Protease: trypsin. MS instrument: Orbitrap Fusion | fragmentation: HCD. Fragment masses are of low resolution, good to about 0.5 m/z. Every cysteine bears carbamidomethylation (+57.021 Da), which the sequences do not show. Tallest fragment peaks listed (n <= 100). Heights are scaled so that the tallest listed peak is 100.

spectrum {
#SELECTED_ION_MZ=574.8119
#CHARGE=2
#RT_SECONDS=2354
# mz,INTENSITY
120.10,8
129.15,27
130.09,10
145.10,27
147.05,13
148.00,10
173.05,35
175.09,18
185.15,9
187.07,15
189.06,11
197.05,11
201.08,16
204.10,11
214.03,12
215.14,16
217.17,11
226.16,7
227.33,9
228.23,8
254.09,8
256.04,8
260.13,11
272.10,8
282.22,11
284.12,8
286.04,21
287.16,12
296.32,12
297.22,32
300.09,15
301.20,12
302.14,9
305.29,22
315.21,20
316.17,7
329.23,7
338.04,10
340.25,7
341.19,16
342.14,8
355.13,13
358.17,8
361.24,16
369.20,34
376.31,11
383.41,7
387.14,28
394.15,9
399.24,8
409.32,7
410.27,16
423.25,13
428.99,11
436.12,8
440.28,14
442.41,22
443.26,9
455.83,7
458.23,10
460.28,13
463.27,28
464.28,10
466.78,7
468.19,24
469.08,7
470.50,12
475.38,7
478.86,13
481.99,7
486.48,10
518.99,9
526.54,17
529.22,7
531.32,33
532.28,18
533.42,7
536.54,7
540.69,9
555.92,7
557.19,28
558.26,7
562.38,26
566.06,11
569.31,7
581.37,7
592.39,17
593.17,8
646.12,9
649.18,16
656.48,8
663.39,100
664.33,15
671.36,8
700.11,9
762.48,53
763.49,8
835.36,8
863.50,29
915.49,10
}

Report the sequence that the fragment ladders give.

Since the precursor at m/z 574.8119 has charge 2+, its neutral mass is 1147.609 Da.

y series, reading in from the C-terminus, initial value water plus a proton (19.018):
y1 147.05: +128.03 = K/Q
y2 204.10: +57.05 = G
y3 305.29: +101.19 = T
y4 376.31: +71.02 = A
y5 463.27: +86.96 = S
y6 562.38: +99.11 = V
y7 663.39: +101.01 = T
y8 762.48: +99.09 = V
y9 863.50: +101.02 = T
The last y ion falls 285.12 short of MH+, which corresponds to a gap that fits E + R, or V + W (order open)

b ions, from the N-terminus, starting at a proton (1.007):
b2 173.05: +172.04 = a gap that fits A + T, or D + G (order open)
b4 387.14: +214.09 = a gap that fits D + V, or L/I + T (order open)

From b 173.05, y 863.50 and the neutral mass: 113.07 = L/I

These singly charged ions give only part of the sequence: {172.04}LTVTVSATG(K/Q). Read L as L or I.

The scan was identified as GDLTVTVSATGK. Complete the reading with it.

172.04 = GD (calculated 172.048)
Calculated mass 1147.608 Da; observed 1147.609 Da.

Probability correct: 0.99
Peak labels:
129.15 → y1-H2O
145.10 → a2
147.05 → y1
173.05 → b2
204.10 → y2
305.29 → y3
358.17 → y4-H2O
369.20 → b4-H2O
376.31 → y4
387.14 → b4
463.27 → y5
464.28 → y5 iso1
468.19 → b5-H2O
469.08 → b5-H2O iso1
562.38 → y6
566.06 → prec-H2O^2
569.31 → b6-H2O
663.39 → y7
664.33 → y7 iso1
762.48 → y8
763.49 → y8 iso1
863.50 → y9